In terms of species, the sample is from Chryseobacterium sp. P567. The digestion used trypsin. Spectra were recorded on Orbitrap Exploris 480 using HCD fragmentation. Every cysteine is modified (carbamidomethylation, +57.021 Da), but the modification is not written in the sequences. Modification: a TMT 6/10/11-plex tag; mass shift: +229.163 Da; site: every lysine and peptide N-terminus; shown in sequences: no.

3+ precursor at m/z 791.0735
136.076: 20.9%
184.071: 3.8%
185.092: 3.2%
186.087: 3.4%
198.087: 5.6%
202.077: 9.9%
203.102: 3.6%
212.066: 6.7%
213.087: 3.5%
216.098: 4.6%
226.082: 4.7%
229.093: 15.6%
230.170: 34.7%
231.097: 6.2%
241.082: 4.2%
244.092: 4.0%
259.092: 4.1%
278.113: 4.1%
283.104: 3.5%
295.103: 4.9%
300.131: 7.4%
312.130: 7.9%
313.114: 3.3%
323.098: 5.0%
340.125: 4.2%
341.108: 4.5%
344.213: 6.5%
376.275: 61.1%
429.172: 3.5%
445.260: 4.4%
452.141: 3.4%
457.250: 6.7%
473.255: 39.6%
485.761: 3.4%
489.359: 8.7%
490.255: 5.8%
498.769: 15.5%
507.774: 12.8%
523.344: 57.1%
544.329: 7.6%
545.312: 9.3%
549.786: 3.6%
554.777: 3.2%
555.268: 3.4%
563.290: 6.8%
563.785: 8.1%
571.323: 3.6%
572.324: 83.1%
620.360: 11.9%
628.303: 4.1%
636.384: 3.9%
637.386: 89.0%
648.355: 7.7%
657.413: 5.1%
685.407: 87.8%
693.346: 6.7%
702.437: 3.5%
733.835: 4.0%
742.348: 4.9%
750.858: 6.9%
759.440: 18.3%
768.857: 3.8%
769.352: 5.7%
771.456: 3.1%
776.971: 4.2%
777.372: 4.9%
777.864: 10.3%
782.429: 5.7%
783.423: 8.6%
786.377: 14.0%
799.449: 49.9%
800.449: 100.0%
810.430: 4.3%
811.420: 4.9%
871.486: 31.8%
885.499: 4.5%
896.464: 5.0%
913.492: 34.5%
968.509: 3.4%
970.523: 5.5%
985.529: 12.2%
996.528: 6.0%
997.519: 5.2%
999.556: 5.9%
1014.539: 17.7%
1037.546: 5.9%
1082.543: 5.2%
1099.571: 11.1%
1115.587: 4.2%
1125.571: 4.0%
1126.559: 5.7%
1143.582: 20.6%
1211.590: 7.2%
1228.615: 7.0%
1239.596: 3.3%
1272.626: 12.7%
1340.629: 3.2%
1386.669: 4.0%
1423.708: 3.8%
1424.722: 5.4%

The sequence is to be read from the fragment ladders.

With a charge of 3+, the precursor at m/z 791.0735 amounts to 2370.199 Da as a neutral molecule.

The y-ion series, read from the C-terminus, with a start of 19.018 (water plus a proton):
y1 376.275: +357.257 = K(+229.16)
y2 523.344: +147.069 = F
y3 637.386: +114.042 = N
y4 800.449: +163.063 = Y
y5 871.486: +71.037 = A
y6 985.529: +114.043 = N
y7 1099.571: +114.042 = N
y8 1228.615: +129.044 = E
Step from the last y ion to MH+: 1142.59 = a gap, left open

b series from the N-terminal end, starting value H+ (1.007):
b1 344.213: +343.206 = N with the terminal +229.16
b2 473.255: +129.042 = E
b3 572.324: +99.069 = V
b4 685.407: +113.083 = L/I
b5 799.449: +114.042 = N
b6 913.492: +114.043 = N
b7 1014.539: +101.047 = T
b8 1143.582: +129.043 = E
b9 1272.626: +129.044 = E
b10 1386.669: +114.043 = N

So the match is NEVINNTEENNAYNFK, and its mass works out to 2370.186 Da. Caveat: nothing in these steps tells L from I.

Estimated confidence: 90%
Identified fragments: 136.076 (imm(Y)), 186.087 (int. NA), 198.087 (int. NT-H2O), 203.102 (int. TE-CO), 213.087 (int. TE-H2O), 216.098 (int. NT), 226.082 (int. EN-H2O), 229.093 (int. NN), 230.170 (cleaved tag), 231.097 (int. TE), 241.082 (int. EE-H2O), 244.092 (int. EN), 259.092 (int. EE), 278.113 (int. YN), 300.131 (int. NNA), 344.213 (b1), 376.275 (y1), 429.172 (int. ENNA), 445.260 (a2), 473.255 (b2), 523.344 (y2), 544.329 (a3), 572.324 (b3), 620.360 (y3-NH3), 637.386 (y3), 657.413 (a4), 685.407 (b4), 771.456 (a5), 777.864 (y11-H2O(2+)), 782.429 (b5-NH3), 783.423 (y4-NH3), 799.449 (b5), 800.449 (y4), 871.486 (y5), 885.499 (a6), 896.464 (b6-NH3), 913.492 (b6), 968.509 (y6-NH3), 985.529 (y6), 996.528 (b7-H2O), 997.519 (b7-NH3), 1014.539 (b7), 1082.543 (y7-NH3), 1099.571 (y7), 1115.587 (a8), 1125.571 (b8-H2O), 1126.559 (b8-NH3), 1143.582 (b8), 1211.590 (y8-NH3), 1228.615 (y8), 1272.626 (b9), 1340.629 (y9-NH3), 1386.669 (b10)